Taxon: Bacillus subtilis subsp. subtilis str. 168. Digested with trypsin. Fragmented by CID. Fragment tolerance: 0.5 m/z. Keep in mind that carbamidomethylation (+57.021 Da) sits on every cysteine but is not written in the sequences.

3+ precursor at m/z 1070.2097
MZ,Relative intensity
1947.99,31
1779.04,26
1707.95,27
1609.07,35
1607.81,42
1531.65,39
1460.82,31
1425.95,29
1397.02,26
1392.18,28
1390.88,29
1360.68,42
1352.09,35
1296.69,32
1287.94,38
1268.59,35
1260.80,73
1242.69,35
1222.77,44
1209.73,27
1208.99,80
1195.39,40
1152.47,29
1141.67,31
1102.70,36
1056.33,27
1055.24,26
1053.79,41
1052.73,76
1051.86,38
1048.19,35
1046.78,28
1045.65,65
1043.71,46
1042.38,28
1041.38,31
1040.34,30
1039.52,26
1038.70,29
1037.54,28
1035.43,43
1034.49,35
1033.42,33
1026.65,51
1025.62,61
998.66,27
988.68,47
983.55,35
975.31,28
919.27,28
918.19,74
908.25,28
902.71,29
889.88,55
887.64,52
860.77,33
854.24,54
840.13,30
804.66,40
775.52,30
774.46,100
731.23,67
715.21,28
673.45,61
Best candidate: EIVEQFGDDQLDAFVAGIGTGGTITGAGEVLK at M+1 (prob. 75%); or EIVEQ(+0.98)FGDDQLDAFVAGIGTGGTITGAGEVLK (prob. 10%); or EIVEQFGDDQ(+0.98)LDAFVAGIGTGGTITGAGEVLK (prob. 5%)
Taxon: Bacillus subtilis; Neutral mass: 3207.607 Da (M+1 peak)
Fragment ions (first sequence): 673.45 -> y7; 774.46 -> y8; 887.64 -> y9; 988.68 -> y10; 1045.65 -> y11; 1102.70 -> y12; 1260.80 -> y14; 1033.42 -> b9; 1460.82 -> b13; 1607.81 -> b14; 889.88 -> b16++; 918.19 -> b17++; 1947.99 -> b18; 1268.59 -> b25++; 1296.69 -> b26++; 1360.68 -> b28++; 1531.65 -> b31++; 775.52 -> y8 iso1; 1046.78 -> y11 iso1